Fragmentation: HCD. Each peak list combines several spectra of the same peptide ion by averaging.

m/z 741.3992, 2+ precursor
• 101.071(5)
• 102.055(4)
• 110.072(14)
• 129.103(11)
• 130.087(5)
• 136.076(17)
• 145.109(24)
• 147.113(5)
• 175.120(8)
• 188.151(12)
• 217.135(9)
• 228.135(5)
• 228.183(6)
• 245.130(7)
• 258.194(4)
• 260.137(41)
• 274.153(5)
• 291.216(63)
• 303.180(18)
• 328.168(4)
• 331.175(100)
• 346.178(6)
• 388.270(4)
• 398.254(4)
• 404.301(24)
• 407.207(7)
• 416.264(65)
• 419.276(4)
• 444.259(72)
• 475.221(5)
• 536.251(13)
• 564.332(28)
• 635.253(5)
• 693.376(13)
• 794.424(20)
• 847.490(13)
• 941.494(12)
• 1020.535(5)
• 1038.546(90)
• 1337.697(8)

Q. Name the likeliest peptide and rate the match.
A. (itraq4)-DALPFTEC(cam)LK(itraq4)
Match confidence: 99%

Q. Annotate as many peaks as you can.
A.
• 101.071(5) ?
• 102.055(4) Imm-E
• 110.072(14) ?
• 129.103(11) ?
• 130.087(5) ?
• 136.076(17) ?
• 145.109(24) tag ion
• 147.113(5) ?
• 175.120(8) ?
• 188.151(12) ?
• 217.135(9) internal PF-CO
• 228.135(5) ?
• 228.183(6) ?
• 245.130(7) internal PF
• 258.194(4) ?
• 260.137(41) b1
• 274.153(5) ?
• 291.216(63) y1
• 303.180(18) a2
• 328.168(4) internal PFT-H2O
• 331.175(100) b2
• 346.178(6) internal PFT
• 388.270(4) ?
• 398.254(4) ?
• 404.301(24) y2
• 407.207(7) ?
• 416.264(65) a3
• 419.276(4) ?
• 444.259(72) b3
• 475.221(5) internal PFTE
• 536.251(13) ?
• 564.332(28) y3
• 635.253(5) internal PFTEC(cam)
• 693.376(13) y4
• 794.424(20) y5
• 847.490(13) ?
• 941.494(12) y6
• 1020.535(5) y7-H2O
• 1038.546(90) y7
• 1337.697(8) ?

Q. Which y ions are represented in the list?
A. y1, y2, y3, y4, y5, y6 and y7.

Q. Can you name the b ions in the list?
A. b1, b2 and b3.

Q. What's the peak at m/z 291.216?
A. m/z: 291.216 | Ion: y1 | Description: the last residue (K), charge 1+